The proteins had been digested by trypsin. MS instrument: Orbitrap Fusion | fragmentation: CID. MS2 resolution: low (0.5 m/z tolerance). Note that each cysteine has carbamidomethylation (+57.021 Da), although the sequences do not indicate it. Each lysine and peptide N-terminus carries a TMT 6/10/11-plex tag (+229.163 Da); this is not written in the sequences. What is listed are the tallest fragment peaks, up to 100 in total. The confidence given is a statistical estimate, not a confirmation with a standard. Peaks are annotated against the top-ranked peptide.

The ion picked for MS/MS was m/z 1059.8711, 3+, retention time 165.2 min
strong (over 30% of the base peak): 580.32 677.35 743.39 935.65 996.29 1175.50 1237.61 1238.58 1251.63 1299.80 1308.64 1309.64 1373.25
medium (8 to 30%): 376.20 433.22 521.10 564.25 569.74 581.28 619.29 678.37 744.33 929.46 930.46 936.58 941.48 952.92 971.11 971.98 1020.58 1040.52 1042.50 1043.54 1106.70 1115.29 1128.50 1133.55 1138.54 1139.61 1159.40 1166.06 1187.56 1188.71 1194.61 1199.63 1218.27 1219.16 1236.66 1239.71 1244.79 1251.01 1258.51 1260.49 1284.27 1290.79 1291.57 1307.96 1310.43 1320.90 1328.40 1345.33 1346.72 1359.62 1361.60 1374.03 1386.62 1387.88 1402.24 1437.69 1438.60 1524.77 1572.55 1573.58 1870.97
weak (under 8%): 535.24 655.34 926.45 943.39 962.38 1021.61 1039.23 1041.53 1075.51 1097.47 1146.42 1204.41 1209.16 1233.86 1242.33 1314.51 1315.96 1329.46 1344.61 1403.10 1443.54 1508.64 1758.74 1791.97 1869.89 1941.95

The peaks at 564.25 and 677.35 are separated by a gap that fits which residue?
The gap is 113.10, which matches leucine or isoleucine (L/I), residue mass 113.08.

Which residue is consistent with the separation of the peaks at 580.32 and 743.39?
Observed difference: 163.07. Matching residue: tyrosine (Y). Residue mass: 163.06.

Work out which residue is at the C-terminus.
K (lysine).

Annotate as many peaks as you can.
y1 +K (376.20); y2 +G (433.22); y3 +F (580.32); y4 +Y (743.39); y5 +W (929.46); y7 +EE (1187.56); y8 +A (1258.51); y9 +Q (1386.62); y14 (1869.89); y14++ (935.65); y15++ +A (971.11); y16++ +V (1020.58); y18++ +NY (1159.40); y20++ +PS (1251.01); y21++ +I (1307.96); b3 +NGY (564.25); b4 +I (677.35); b8 (1138.54); b9 +V (1237.61); b9++ (619.29); b10 +A (1308.64); b15 (1791.97); b17++ +QA (996.29); b20++ +EEW (1218.27); b21++ +Y (1299.80); b22++ +F (1373.25); y6-H2O (1040.52); y14-H2O++ (926.45); b20-H2O++ (1209.16); b21-H2O++ (1290.79); y3 13C (581.28); b4 13C (678.37); y4 13C (744.33); y5 13C (930.46); b8 13C (1139.61); y7 13C (1188.71); b9 13C (1238.58); b10 13C (1309.64); y14 13C (1870.97)

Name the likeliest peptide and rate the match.
NGYIPSNYVAPADSIQAEEWYFGK, probability 99%

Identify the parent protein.
Tyrosine-protein kinase Yes (YES1, P07947), residues 139 to 162.